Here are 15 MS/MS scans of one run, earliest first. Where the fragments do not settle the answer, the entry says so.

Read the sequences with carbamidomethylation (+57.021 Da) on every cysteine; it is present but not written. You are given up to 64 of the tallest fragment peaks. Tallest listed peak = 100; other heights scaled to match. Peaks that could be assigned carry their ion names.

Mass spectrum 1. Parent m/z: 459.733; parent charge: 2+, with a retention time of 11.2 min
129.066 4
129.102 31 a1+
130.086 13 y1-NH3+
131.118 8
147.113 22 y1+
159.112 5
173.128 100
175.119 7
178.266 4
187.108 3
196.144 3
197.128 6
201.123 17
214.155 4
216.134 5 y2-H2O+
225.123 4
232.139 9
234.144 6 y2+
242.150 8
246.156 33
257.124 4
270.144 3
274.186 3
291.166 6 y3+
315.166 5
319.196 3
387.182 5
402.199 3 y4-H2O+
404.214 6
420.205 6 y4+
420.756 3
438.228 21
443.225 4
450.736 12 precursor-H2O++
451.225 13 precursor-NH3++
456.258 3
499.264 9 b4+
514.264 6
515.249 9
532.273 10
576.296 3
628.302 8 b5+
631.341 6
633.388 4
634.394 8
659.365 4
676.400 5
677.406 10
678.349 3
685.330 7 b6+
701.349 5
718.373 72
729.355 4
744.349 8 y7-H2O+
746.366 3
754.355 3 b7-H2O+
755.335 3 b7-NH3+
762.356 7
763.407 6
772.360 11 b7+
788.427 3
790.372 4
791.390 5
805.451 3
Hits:
  [Carbamyl]-IARDEGSK: medium

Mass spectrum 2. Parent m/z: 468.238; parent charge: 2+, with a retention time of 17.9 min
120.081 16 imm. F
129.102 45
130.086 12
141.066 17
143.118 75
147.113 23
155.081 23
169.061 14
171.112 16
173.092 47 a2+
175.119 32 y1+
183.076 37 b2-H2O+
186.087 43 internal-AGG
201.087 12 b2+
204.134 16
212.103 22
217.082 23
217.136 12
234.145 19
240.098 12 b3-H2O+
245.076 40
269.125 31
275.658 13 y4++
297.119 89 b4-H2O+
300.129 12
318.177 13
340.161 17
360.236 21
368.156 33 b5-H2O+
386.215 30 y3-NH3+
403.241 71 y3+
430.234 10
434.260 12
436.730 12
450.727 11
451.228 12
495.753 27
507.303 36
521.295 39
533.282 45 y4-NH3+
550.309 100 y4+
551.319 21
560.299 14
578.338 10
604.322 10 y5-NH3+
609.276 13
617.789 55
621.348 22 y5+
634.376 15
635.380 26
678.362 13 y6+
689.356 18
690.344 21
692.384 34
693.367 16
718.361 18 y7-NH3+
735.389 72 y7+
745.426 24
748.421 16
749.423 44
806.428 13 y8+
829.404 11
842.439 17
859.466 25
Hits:
  EAGGAFGK[Carbamyl]R: fairly high
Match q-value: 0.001
Taxon: Mus musculus

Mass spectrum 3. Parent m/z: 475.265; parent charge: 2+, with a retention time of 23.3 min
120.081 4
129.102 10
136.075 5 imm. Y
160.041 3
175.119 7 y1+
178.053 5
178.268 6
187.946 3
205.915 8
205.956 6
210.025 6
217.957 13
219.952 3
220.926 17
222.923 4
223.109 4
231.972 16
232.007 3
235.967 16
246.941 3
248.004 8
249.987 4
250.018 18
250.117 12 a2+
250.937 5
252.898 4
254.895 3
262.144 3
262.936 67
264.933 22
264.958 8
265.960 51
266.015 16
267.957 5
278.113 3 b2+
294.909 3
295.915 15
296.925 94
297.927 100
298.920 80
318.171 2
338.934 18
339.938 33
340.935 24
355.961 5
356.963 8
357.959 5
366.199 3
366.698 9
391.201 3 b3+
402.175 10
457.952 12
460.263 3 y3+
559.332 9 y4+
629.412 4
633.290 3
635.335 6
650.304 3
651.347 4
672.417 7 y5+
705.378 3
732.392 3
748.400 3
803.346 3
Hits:
  NYIVNK[Carbamyl]R: very low

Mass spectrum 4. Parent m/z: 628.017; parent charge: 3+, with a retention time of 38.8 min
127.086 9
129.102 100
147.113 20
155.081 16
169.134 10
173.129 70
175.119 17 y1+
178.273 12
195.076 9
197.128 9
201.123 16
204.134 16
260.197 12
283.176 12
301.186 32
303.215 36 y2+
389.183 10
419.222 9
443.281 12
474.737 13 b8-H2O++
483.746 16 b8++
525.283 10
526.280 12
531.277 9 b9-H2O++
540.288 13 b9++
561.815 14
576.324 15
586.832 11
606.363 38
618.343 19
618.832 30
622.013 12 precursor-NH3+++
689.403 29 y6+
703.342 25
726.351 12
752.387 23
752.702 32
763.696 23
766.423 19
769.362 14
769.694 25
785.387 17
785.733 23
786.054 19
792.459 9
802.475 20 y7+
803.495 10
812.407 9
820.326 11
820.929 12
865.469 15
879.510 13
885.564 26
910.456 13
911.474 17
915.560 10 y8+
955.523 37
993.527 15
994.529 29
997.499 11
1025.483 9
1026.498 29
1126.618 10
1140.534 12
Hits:
  KINGEWHTIILASDKR selected as M+1: medium

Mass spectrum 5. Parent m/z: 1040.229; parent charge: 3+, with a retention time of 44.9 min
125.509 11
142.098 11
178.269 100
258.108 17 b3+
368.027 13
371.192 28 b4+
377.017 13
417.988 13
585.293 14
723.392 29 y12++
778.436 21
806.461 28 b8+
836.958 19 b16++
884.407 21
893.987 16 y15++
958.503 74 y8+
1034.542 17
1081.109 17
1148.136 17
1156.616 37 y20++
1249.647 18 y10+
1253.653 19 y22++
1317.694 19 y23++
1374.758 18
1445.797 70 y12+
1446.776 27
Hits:
  AADIIKGHPALEDKNVPVYKPQTLDTQR selected as M+1: fairly high
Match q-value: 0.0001
Taxon: Mus musculus

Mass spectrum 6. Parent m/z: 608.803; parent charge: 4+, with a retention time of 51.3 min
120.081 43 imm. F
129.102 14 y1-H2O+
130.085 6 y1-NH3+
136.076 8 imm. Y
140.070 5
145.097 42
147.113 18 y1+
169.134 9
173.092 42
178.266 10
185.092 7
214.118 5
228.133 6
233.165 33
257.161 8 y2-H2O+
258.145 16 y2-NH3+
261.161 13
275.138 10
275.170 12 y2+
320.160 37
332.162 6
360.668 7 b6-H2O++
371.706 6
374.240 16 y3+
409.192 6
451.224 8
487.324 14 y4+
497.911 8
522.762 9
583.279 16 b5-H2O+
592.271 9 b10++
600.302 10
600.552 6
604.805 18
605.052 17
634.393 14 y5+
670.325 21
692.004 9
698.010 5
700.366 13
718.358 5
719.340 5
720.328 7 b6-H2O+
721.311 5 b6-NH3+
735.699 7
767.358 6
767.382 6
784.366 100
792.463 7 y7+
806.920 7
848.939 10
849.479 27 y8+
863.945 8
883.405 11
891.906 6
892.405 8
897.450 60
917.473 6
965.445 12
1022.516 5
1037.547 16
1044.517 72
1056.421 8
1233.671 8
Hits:
  QTLEEHYGD[Dehydrated]KPVGM[Oxidation]GGTFIVQK: very low
  QT[Dehydrated]LEEHYGDKPVGM[Oxidation]GGTFIVQK: very low
  QTLE[Dehydrated]EHYGDKPVGM[Oxidation]GGTFIVQK: very low
  QTLEE[Dehydrated]HYGDKPVGM[Oxidation]GGTFIVQK: very low

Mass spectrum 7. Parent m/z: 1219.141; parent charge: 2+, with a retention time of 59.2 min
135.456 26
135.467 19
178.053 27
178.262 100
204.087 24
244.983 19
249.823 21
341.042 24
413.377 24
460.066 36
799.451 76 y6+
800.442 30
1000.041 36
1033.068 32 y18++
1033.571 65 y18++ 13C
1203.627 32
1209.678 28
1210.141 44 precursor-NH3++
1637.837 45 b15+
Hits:
  LEEGPPVTTVLTREDGLKYYR selected as M+1: low

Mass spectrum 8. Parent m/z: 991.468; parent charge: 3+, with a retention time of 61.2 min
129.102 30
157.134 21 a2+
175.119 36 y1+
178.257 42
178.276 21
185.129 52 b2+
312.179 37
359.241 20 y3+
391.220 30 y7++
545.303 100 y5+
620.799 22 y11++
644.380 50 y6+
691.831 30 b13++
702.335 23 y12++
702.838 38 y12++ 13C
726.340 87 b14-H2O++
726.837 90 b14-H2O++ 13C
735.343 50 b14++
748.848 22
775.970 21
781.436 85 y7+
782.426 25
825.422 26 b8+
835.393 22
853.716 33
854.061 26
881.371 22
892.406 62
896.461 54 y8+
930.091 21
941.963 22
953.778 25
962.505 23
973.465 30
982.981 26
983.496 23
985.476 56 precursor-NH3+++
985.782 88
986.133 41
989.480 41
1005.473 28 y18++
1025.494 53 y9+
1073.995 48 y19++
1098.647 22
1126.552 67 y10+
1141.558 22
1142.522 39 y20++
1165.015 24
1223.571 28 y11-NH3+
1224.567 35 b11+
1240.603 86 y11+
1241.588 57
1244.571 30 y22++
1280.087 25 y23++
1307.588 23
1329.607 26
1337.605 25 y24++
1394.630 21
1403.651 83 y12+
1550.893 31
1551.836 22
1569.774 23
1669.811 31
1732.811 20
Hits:
  IAIDAGFHHFDSASVYNTEDHVGEAIR selected as M+1: high
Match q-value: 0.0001
Taxon: Mus musculus

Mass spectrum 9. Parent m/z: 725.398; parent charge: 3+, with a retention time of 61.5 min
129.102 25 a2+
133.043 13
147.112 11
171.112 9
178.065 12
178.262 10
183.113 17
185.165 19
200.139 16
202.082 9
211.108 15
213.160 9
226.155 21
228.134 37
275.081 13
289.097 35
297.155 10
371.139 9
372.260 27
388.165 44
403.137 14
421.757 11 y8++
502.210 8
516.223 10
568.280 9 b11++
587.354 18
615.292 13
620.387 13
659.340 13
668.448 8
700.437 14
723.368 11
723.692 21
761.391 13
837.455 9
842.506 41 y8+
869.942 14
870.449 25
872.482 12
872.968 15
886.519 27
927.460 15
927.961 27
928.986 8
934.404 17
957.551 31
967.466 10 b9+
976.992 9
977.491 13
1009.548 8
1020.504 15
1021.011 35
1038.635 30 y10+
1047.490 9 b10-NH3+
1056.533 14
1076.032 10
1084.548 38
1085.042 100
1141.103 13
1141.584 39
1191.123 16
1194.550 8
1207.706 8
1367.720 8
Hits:
  GVDFAPKDHPAPVPGLLSLSR selected as M+1: low

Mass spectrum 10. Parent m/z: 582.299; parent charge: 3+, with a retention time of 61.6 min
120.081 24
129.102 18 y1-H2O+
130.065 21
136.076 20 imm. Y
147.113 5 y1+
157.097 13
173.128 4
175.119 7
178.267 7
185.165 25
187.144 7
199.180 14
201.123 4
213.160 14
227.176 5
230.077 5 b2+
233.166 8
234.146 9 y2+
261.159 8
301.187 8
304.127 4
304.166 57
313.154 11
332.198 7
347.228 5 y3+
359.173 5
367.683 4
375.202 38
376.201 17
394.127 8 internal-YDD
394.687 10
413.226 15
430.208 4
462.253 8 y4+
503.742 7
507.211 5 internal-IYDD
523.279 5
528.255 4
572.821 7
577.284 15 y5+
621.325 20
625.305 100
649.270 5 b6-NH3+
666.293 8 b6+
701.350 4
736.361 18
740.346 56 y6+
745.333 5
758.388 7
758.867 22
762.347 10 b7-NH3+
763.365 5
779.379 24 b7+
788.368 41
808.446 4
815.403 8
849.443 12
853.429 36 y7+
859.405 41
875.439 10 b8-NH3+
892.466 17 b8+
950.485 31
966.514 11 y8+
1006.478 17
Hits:
  DNGK[Carbamyl]HALIIYDDLSK: fairly high
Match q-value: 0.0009
Taxon: Mus musculus

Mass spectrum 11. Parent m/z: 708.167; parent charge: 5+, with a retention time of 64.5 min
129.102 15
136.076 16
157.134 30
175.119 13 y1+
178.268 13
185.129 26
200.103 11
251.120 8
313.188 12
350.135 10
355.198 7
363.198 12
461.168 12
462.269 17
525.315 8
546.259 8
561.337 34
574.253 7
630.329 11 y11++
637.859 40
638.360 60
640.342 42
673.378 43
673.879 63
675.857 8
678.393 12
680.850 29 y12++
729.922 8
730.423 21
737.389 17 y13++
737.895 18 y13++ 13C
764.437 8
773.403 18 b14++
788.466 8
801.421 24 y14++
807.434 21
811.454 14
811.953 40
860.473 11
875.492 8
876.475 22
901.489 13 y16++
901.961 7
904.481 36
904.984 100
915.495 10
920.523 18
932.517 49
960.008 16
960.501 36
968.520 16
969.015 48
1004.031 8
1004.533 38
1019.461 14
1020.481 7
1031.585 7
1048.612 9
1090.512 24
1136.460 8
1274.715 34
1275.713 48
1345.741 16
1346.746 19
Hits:
  LDKFAAEHTIFASNTSSLQITNIANATTRQDR selected as M+2: low

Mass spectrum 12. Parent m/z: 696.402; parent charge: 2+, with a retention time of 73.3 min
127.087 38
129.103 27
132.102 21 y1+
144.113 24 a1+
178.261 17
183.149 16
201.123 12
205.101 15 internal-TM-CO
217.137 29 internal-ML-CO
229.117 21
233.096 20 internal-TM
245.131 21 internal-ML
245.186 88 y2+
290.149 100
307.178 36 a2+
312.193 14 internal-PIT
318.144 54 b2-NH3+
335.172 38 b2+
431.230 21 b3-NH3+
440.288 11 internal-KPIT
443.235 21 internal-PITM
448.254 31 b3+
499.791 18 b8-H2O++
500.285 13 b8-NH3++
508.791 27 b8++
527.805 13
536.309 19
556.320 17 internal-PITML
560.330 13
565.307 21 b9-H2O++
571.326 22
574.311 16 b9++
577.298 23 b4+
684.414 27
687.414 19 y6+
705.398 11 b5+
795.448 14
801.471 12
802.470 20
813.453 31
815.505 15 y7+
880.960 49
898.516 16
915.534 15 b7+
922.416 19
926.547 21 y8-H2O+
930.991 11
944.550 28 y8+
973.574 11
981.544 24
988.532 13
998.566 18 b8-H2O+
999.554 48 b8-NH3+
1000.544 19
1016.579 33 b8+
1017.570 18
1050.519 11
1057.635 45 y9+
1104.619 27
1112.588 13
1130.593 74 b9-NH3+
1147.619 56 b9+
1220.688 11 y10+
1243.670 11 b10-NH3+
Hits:
  K[Carbamyl]YLEKPITMLL: low
  [Carbamyl]-KYLEKPITMLL: very low
Taxon: Mus musculus

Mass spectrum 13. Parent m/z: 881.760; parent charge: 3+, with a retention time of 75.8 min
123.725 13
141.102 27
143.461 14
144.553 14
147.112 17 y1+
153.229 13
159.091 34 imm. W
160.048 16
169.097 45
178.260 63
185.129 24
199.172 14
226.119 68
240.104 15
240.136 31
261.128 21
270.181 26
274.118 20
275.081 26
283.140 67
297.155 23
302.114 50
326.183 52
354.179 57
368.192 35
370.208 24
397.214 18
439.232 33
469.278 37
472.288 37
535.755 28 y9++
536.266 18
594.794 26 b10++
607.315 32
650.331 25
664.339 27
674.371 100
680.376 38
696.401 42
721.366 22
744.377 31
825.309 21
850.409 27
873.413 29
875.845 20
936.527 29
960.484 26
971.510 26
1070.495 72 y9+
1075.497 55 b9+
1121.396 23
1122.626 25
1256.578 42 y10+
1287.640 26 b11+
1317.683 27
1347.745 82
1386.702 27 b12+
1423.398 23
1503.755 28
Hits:
  EGMFERIPDIVVWPTCHDDVVK selected as M+1: medium

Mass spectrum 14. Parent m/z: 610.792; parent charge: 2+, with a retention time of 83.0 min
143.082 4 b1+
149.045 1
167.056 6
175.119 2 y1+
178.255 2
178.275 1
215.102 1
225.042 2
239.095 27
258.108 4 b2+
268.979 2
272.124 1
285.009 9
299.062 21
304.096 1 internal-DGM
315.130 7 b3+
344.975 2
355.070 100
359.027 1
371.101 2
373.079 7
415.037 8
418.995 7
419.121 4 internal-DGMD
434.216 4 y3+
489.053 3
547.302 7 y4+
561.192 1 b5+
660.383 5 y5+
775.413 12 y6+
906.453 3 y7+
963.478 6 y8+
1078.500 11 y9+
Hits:
  [Carbamyl]-VDGMDILCVR: fairly high
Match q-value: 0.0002
Taxon: Mus musculus

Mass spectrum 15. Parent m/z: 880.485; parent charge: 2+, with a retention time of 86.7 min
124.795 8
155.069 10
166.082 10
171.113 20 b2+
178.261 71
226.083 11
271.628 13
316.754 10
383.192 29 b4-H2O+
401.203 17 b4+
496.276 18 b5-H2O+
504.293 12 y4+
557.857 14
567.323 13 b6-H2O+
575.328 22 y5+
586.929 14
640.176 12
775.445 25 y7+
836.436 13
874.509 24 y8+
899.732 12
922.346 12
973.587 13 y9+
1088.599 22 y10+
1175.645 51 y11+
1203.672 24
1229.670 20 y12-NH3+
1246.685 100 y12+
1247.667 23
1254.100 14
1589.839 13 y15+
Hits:
  GLETIASDVVSLASK[Carbamyl]AR: fairly high
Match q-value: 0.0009
Taxon: Mus musculus

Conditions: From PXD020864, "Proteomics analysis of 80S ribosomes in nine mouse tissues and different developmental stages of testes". Organism(s): Mus musculus. Enzymatic digestion was performed using trypsin. Fragmentation: HCD; instrument: Orbitrap Fusion Lumos.